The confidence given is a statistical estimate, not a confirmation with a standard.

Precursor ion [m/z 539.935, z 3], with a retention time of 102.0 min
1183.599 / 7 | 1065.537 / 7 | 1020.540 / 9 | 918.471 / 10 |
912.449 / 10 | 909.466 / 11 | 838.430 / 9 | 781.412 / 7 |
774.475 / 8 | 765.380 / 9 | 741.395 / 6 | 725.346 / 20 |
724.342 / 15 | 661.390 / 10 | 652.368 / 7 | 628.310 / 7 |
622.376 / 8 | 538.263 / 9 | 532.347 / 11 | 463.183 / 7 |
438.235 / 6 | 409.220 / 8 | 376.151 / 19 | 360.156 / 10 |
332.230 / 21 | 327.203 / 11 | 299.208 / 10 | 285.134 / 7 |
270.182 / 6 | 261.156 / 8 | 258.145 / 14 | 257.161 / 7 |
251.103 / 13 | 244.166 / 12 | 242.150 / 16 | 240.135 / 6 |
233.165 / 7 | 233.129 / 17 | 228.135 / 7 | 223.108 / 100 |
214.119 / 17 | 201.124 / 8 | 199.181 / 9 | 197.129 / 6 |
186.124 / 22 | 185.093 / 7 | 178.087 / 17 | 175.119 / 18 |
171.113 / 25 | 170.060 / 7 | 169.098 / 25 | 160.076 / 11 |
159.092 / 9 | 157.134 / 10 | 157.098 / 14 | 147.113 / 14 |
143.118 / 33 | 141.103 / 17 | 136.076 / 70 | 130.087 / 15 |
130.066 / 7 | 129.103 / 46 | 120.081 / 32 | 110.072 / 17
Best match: SYSPYDMLESIK(+57.02)K (confidence 0.75)
Observed mass: 1616.783 Da
Ion assignments:
147.113 y1
332.230 y2
532.347 y4
661.390 y5
774.475 y6
1020.540 y8
1183.599 y9
251.103 b2
129.103 y1-H2O
130.087 y1-NH3
223.108 a2
376.151 internal PYD
463.183 internal SPYD
136.076 Y immonium

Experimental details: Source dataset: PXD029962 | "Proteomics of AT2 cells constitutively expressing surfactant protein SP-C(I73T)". Organism: Mus musculus. Recorded for this sample: strain: C57BL/6J; material: isolated lung alveolar type 2 cells; genotype: Sftpc I73T knock-in (I73T/CreERT). Enzyme used for proteolysis: trypsin. Note that the data were acquired on Q Exactive HF with HCD fragmentation.